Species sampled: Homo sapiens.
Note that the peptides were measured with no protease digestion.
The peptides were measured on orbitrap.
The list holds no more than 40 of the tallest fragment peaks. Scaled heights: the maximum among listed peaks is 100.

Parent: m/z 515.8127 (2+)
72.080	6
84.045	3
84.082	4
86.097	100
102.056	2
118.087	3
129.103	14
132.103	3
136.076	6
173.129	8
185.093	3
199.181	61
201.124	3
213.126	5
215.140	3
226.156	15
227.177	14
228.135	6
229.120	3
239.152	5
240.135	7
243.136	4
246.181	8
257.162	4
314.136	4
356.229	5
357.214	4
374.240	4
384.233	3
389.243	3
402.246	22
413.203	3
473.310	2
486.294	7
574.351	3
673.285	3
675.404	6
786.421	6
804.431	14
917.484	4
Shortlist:
1) LLETTVQKV, probability 0.99
Mods: none | Formula: C46H83N11O15 | Cleavages seen: 7 of 8 | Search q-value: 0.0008 | Precursor neutral mass: 1029.611 Da | Residues the ladder does not order: none
Peak annotations:
72.080	6 [immonium V]
84.045	3 [immonium E-H2O]
84.082	4 [immonium K-NH3]
86.097	100 [immonium L/I]
102.056	2 [immonium E]
118.087	3 [y1]
129.103	14 [unassigned]
132.103	3 [unassigned]
136.076	6 [unassigned]
173.129	8 [internal TV-CO]
185.093	3 [unassigned]
199.181	61 [a2]
201.124	3 [internal TV]
213.126	5 [unassigned]
215.140	3 [internal LE-CO]
226.156	15 [unassigned]
227.177	14 [b2]
228.135	6 [internal VQ]
229.120	3 [unassigned]
239.152	5 [unassigned]
240.135	7 [unassigned]
243.136	4 [internal LE]
246.181	8 [y2]
257.162	4 [internal QK]
314.136	4 [unassigned]
356.229	5 [y3-H2O]
357.214	4 [y3-NH3]
374.240	4 [y3]
384.233	3 [unassigned]
389.243	3 [unassigned]
402.246	22 [unassigned]
413.203	3 [unassigned]
473.310	2 [y4]
486.294	7 [unassigned]
574.351	3 [y5]
673.285	3 [unassigned]
675.404	6 [y6]
786.421	6 [y7-H2O]
804.431	14 [y7]
917.484	4 [unassigned]